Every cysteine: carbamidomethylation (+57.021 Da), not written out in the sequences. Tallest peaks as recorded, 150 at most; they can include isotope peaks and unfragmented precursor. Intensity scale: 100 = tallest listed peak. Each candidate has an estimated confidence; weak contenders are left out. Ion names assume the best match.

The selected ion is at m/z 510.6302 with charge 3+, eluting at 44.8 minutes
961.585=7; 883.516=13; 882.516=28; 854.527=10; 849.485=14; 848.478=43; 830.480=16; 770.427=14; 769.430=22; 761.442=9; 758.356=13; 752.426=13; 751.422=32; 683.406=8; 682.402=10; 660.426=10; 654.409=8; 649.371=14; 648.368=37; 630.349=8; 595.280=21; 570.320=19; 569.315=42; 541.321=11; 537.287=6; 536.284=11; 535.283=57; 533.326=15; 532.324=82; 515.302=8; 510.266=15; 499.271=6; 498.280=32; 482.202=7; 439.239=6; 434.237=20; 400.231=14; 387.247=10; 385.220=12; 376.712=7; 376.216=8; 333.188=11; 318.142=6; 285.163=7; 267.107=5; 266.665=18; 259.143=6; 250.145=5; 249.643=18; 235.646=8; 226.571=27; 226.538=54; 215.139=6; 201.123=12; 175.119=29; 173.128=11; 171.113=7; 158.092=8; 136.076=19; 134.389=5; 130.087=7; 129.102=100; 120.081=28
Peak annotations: 120.081 [b2-NH3++]; 158.092 [y1-NH3]; 173.128 [int. IS-CO]; 175.119 [y1]; 201.123 [int. IS]; 215.139 [int. LT]; 249.643 [b4++]; 250.145 [b4++ M+1]; 259.143 [y2-NH3]; 285.163 [b5++]; 333.188 [y3]; 376.216 [b7-H2O++]; 376.712 [b7-NH3++]; 385.220 [b7++]; 434.237 [y4]; 498.280 [b4]; 535.283 [y5]; 536.284 [y5 M+1]; 537.287 [y5 M+2]; 541.321 [a5]; 569.315 [b5]; 570.320 [b5 M+1]; 630.349 [y6-H2O]; 648.368 [y6]; 649.371 [y6 M+1]; 654.409 [a6]; 682.402 [b6]; 683.406 [b6 M+1]; 751.422 [b7-H2O]; 752.426 [b7-H2O M+1]; 761.442 [y7]; 769.430 [b7]; 770.427 [b7 M+1]; 830.480 [y8-H2O]; 848.478 [y8]; 849.485 [y8 M+1]; 854.527 [a8]; 882.516 [b8]; 883.516 [b8 M+1]
Top candidate: RVNQAISLLTTGTR - near certain, 99%
Mods: none; Elemental formula: C64H116N22O21; Calculated mass: 1528.8685 Da; Error: +0.2 ppm; Bonds covered: 9 of 13; Protein: Small ribosomal subunit protein uS7 domain-containing protein (FOMPIDRAFT_1022768, S8ECD5); Residues: 145-158; Observed mass: 1528.869 Da; Residues the ladder does not order: R1-Q4, G12-T13

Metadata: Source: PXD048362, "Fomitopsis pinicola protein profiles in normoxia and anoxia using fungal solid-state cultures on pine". Sample organism: Fomitopsis pinicola. Proteins were proteolysed with trypsin. Recorded on Orbitrap Exploris 480.